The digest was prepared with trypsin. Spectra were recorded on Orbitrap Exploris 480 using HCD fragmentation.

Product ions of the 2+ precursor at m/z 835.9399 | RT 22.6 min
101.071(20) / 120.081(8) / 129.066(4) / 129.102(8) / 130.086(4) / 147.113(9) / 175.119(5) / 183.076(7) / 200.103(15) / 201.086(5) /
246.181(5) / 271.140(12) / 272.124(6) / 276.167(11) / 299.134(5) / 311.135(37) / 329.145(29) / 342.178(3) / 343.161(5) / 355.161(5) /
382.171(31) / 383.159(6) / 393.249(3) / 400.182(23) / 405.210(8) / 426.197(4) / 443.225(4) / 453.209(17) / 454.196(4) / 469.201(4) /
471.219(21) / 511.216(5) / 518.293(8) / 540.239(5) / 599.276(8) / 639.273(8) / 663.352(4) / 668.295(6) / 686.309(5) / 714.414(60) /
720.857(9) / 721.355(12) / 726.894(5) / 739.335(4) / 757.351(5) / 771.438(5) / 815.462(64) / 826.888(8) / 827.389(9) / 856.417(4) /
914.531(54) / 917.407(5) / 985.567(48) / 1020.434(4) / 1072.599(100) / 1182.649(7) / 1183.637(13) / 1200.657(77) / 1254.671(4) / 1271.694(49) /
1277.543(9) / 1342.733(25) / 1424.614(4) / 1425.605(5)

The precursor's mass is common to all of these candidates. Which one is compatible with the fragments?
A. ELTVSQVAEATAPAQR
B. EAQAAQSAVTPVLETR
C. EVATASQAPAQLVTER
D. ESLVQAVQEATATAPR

B
Matching b and y ions: 1 for A, 20 for B, 2 for C and 1 for D.

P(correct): 0.99
Peak identities: 175.119 y1 | 276.167 y2 | 405.210 y3 | 518.293 y4 | 714.414 y6 | 815.462 y7 | 914.531 y8 | 985.567 y9 | 1072.599 y10 | 1200.657 y11 | 1271.694 y12 | 1342.733 y13 | 201.086 b2 | 329.145 b3 | 400.182 b4 | 471.219 b5 | 599.276 b6 | 686.309 b7 | 757.351 b8 | 856.417 b9 | 1182.649 y11-H2O | 1183.637 y11-NH3 | 1254.671 y12-NH3 | 663.352 y13-NH3++ | 726.894 y14-H2O++ | 183.076 b2-H2O | 311.135 b3-H2O | 382.171 b4-H2O | 383.159 b4-NH3 | 453.209 b5-H2O | 454.196 b5-NH3 | 668.295 b7-H2O | 739.335 b8-H2O | 443.225 a5 | 200.103 internal AQ | 271.140 internal AQA | 342.178 internal AQAA | 101.071 Q immonium
Further peaks fit a co-eluting peptide: NDDRLYNEQEFVK (2+), giving 147.113 y1 | 246.181 y2 | 393.249 y3 | 1020.434 b8 | 1277.543 b10 | 1424.614 b11